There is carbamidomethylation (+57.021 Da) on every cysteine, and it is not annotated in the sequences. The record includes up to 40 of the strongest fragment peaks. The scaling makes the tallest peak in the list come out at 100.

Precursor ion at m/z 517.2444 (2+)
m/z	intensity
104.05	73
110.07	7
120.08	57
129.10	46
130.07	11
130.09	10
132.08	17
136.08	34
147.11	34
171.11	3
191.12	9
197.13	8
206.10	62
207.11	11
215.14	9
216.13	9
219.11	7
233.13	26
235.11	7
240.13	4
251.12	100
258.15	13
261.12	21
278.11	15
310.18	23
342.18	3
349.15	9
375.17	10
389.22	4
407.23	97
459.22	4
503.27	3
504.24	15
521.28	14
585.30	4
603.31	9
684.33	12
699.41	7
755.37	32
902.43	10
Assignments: 251.12 [a2], 407.23 [y3], 104.05 [immonium M], 120.08 [immonium F], 129.10 [y1-H2O], 136.08 [immonium Y], 147.11 [y1], 755.37 [y6], 233.13 [int PY-CO], 310.18 [y2], 261.12 [int PY], 278.11 [int YN], 504.24 [y4-NH3], 521.28 [y4], 684.33 [y5], 207.11 [int AY-CO], 130.09 [y1-NH3], 375.17 [int YNP], 191.12 [int FA-CO], 349.15 [int AYN], 219.11 [int FA], 235.11 [int AY], 389.22 [y3-H2O]
Putative IDs:
  MFAYNPYK (very strong)
Calculated monoisotopic mass: 1032.4739 Da; Matched intensity: 78%; Backbone bonds with an ion: 6 of 7; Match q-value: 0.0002; Source protein: threonine--tRNA ligase (NCU02380, V5IKE8); Order taken from the database: M1-F2

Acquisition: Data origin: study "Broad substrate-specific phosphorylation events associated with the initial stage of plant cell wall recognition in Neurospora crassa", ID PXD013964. The analysed material came from Neurospora crassa. Conditions of this sample: strain: FGSC 2489; genotype: wild type; medium: Vogel's salts, pre-grown on 2% sucrose; treatment: D-galacturonic acid + L-rhamnose; dose: 1 mM each; time: 2 minute. The proteins were cleaved with trypsin. MS/MS acquired on Q Exactive.